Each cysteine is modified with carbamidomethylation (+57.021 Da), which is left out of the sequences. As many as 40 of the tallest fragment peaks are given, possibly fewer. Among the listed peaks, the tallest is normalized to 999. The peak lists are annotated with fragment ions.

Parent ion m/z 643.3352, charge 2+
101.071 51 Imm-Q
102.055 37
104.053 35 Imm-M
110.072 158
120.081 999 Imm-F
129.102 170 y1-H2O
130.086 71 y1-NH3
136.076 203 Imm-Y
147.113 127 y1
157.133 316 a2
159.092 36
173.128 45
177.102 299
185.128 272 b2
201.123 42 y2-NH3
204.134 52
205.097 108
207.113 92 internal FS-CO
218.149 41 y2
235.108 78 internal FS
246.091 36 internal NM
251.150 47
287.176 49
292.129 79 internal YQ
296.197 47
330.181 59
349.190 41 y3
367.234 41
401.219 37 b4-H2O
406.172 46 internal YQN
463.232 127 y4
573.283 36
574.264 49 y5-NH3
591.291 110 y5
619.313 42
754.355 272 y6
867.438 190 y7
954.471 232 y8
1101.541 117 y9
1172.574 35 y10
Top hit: LAFSLYQNMAK [confident]
Mods: none | Elemental formula: C59H92N14O16S | Monoisotopic mass: 1284.6536 Da | Bonds covered: 10 of 10 | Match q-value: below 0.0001 | Taxon: Dicentrarchus labrax

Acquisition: The sample was sourced from Dicentrarchus labrax. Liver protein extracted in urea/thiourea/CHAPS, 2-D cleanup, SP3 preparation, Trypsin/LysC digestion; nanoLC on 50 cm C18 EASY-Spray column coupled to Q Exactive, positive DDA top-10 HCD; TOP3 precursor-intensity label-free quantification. Experimental condition: material: liver; time: 85 days of feeding. Enzyme: trypsin. The instrument used was Q Exactive.